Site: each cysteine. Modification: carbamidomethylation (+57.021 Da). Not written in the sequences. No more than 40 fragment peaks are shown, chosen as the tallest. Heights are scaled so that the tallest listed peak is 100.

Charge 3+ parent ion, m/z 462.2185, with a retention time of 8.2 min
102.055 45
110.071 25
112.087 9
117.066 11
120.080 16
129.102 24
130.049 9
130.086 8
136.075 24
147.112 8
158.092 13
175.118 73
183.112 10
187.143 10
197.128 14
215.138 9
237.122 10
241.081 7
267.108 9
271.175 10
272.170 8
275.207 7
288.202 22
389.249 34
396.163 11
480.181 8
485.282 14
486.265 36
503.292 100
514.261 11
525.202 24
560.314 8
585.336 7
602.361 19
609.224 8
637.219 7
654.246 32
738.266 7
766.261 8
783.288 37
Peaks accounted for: y4 (503.292); y1 (175.118); immonium E (102.055); b6 (783.288); y4-NH3 (486.265); y3 (389.249); b5 (654.246); immonium H (110.071); b4 (525.202); y2 (288.202); y5 (602.361); internal TL-H2O (197.128); y4-H2O (485.282); y1-NH3 (158.092); b3 (396.163); internal TL-CO (187.143); y2-NH3 (271.175); internal TL (215.138); immonium R-NH3 (112.087); b6-NH3 (766.261); b5-NH3 (637.219); y5-NH3 (585.336)
Best hit: QNH[+15.9949]EEEVNTLR
Confidence: 70%
Not ruled out: other (30%)

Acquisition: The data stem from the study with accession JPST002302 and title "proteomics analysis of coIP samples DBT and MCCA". Material from Mus musculus was analysed. Recorded for this sample: genotype: wild type; treatment: anti-MCCA antibody pull-down. Digested with trypsin. Spectra from Q Exactive, fragmentation method HCD.